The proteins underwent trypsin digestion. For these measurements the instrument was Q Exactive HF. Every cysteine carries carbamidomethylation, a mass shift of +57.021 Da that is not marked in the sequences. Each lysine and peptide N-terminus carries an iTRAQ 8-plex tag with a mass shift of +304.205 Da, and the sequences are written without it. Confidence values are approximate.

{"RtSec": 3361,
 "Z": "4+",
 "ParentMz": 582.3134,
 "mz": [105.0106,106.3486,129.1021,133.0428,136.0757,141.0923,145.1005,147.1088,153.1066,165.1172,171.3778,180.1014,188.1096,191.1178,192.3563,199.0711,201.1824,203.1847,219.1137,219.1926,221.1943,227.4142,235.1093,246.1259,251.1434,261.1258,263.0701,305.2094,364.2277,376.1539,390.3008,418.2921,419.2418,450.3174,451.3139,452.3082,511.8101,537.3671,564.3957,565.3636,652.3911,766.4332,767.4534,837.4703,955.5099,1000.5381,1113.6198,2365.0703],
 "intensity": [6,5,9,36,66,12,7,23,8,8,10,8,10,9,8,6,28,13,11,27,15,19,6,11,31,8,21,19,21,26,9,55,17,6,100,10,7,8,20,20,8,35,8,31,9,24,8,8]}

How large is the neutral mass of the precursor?
(m/z − 1.00728) × 4 = 2325.224 Da.

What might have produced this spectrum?
LFSNAYLM[+15.9949]DLGGCIK
Chance of being right: 0.99
Alternative assignments: none in contention

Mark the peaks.
y1 451.31, y2 564.40, b1 418.29, b2 565.36, b3 652.39, b4 766.43, b5 837.47, b6 1000.54, b7 1113.62, a1 390.30, a2 537.37, internal-LM[+15.9949] 261.13, imm(C(cam)) 133.04, imm(Y) 136.08, cleaved tag 305.21